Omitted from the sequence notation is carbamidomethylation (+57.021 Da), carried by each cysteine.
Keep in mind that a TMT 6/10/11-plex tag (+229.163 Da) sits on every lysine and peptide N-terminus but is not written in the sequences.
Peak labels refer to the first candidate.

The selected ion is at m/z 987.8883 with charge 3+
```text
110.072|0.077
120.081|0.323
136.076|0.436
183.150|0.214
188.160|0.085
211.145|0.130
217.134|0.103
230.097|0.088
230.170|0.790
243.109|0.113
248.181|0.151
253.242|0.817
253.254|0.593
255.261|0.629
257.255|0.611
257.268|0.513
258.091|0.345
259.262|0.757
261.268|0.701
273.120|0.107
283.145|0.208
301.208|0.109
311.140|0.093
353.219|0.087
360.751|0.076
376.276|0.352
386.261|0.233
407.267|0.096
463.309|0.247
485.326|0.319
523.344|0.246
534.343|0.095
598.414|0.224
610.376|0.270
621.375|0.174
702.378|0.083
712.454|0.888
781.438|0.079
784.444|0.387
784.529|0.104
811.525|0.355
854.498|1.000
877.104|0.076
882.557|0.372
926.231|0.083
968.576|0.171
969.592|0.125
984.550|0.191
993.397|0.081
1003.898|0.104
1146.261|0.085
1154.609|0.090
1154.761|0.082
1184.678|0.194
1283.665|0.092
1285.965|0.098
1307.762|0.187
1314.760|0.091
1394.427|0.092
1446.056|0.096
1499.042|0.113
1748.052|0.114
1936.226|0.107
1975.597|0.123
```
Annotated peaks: 376.276 y1 +K, 463.309 y2 +S, 534.343 y3 +A, 621.375 y4 +S, 784.444 y5 +Y, 984.550 y7 +TV, 1307.762 y10 +PLL, 386.261 b2 +GV, 485.326 b3 +V, 598.414 b4 +I, 712.454 b5 +N, 811.525 b6 +V, 882.557 b7 +A, 969.592 b8 +S, 1184.678 b11 +ASG, 136.076 imm Y, 230.170 whole tag
Candidate: GVVINVASASGVNPCPLLTVYSASK
Confidence: 0.99
Alternatives: none close
Molecular formula: C126[13C]8H223N31[15N]2O39S
Theoretical neutral mass: 2960.6411 Da
Backbone bonds with an ion: 15 of 24
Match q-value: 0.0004
Residues whose order the peaks leave open: G1-V2, A9-G11, V12-C15, P16-L18, T19-V20

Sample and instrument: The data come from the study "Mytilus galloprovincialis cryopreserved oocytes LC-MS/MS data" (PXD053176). Species of origin: Mytilus galloprovincialis. Sample conditions: material: oocytes; multiplexed conditions: seawater control, DMSO 1.5 M, ethylene glycol 1.5 M, each cryoprotectant with flash freezing or monitored slow freezing; fraction: 8. Enzymatic digestion was performed using trypsin. Recorded on LTQ Orbitrap Elite.